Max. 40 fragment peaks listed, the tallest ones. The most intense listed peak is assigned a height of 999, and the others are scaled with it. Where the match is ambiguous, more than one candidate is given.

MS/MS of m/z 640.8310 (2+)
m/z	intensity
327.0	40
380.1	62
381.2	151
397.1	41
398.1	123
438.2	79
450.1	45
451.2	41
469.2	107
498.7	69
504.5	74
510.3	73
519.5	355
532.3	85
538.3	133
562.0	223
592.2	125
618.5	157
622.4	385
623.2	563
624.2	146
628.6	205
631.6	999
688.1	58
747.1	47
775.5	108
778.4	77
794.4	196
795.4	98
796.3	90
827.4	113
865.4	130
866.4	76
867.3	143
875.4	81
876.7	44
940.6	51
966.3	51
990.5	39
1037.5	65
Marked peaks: y3 +TVR[Label:13C(6)] (381.2); y7 (794.4); y8 +A (865.4); y10 +TA (1037.5); y10^2+ (519.5); y10-H2O^2+ (510.3); b3-H2O (327.0); b4-H2O (398.1); b5-H2O (469.2); precursor-H2O^2+ (631.6); y7 M+1 (795.4); y8 M+1 (866.4)
Potential peptides:
* ENTAAENGLTVR[Label:13C(6)] (confidence 0.25)
Observed mass: 1279.647 Da

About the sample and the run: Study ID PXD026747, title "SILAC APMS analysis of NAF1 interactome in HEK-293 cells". The biological material was derived from Homo sapiens. Conditions of this sample: strain: Flp-In T-REx 293; material: cells; time: 3 h induction. The peptides come from proteins digested with trypsin. Recorded on LTQ Orbitrap Elite. Expect fragment mass errors of up to 0.5 m/z.